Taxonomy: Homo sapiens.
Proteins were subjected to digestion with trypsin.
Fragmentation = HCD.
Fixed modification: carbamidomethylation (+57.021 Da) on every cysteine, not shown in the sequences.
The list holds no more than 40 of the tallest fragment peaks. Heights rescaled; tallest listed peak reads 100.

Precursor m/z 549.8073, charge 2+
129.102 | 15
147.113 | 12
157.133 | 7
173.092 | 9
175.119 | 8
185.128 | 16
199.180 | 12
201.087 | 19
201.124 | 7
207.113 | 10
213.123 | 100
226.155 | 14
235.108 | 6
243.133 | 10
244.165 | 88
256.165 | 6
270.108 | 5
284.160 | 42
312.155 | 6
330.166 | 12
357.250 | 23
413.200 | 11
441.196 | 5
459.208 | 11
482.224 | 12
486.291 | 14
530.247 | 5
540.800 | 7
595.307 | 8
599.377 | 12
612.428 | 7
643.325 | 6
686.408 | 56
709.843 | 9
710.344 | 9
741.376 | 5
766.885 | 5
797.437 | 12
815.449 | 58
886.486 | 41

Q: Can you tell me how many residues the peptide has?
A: Residues: 10.

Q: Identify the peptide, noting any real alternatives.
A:
  [+42.0106]-GLAESLELPK - 99%

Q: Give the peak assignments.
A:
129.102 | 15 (y1-H2O)
147.113 | 12 (y1)
157.133 | 7 (unknown)
173.092 | 9 (internal-AE-CO)
175.119 | 8 (unknown)
185.128 | 16 (a2)
199.180 | 12 (unknown)
201.087 | 19 (internal-AE)
201.124 | 7 (internal-SL)
207.113 | 10 (unknown)
213.123 | 100 (b2)
226.155 | 14 (y2-H2O)
235.108 | 6 (unknown)
243.133 | 10 (internal-LE)
244.165 | 88 (y2)
256.165 | 6 (a3)
270.108 | 5 (unknown)
284.160 | 42 (b3)
312.155 | 6 (internal-ESL-H2O)
330.166 | 12 (internal-ESL)
357.250 | 23 (y3)
413.200 | 11 (b4)
441.196 | 5 (unknown)
459.208 | 11 (internal-ESLE)
482.224 | 12 (b5-H2O)
486.291 | 14 (y4)
530.247 | 5 (unknown)
540.800 | 7 (parent-H2O++)
595.307 | 8 (b6-H2O)
599.377 | 12 (y5)
612.428 | 7 (unknown)
643.325 | 6 (unknown)
686.408 | 56 (y6)
709.843 | 9 (unknown)
710.344 | 9 (unknown)
741.376 | 5 (unknown)
766.885 | 5 (unknown)
797.437 | 12 (y7-H2O)
815.449 | 58 (y7)
886.486 | 41 (y8)

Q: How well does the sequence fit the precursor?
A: Against the calculated m/z of 549.8057, the error is +2.9 ppm.

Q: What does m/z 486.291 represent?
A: The ion observed at m/z 486.291 is y4. It represents the last 4 residues (ELPK), charge 1+.